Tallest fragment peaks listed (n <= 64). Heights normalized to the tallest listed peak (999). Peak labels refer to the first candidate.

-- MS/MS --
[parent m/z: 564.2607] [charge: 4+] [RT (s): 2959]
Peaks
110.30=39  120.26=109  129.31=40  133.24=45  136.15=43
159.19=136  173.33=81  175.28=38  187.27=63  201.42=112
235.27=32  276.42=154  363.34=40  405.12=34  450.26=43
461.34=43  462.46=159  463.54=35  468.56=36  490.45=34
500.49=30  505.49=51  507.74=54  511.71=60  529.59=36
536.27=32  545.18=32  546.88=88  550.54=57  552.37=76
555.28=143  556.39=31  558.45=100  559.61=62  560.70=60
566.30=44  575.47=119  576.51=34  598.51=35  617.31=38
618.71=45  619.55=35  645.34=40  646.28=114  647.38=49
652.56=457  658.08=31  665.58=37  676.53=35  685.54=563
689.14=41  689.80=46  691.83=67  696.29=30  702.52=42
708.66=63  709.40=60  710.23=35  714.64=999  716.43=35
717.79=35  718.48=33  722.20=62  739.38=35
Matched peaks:
* 175.28 = y1 +R
* 276.42 = y2 +T
* 462.46 = y4 +GE
* 201.42 = b2 +IS
* 173.33 = a2
* 558.45 = y5-NH3 or b5-NH3
* 575.47 = y5 or b5
* 110.30 = H immonium
* 120.26 = F immonium
* 463.54 = y4 13C
Call: ISVC(+57.02)DEDKFGHNEFIGETR at M+1, possible, 60%; alternatively ISVC(+57.02)DEDKFGHN(+0.98)EFIGETR, unlikely, 20%
Organism: Mus musculus

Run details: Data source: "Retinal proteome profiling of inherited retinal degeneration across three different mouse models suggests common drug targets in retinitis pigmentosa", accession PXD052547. Taxonomy: Mus musculus. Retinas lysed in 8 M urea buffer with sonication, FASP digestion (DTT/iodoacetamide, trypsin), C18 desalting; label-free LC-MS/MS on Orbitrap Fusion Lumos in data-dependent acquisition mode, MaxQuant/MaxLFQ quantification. Cleavage enzyme: trypsin. Peptides were fragmented with HCD and the spectra were recorded on Orbitrap Fusion Lumos. Expect fragment mass errors of up to 0.5 m/z.